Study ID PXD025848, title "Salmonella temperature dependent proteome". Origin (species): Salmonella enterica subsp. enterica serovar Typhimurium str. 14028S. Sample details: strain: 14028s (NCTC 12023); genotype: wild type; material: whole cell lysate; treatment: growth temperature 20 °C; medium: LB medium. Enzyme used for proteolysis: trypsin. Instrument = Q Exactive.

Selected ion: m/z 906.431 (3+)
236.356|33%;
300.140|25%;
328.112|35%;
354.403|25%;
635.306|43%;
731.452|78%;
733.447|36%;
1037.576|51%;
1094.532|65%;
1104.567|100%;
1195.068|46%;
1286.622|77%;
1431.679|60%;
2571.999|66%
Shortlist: {"TPMAESIARQSNPDDPESVLTEMAK": "60%", "something else": "40%"}
Observed mass: 2716.271 Da
Peak labels: {"1104.567": "y_10", "1431.679": "y_13", "1094.532": "y_20 2+", "1286.622": "b_12", "635.306": "b_12-NH3 2+", "300.140": "internal-PMA", "328.112": "internal-PDD"}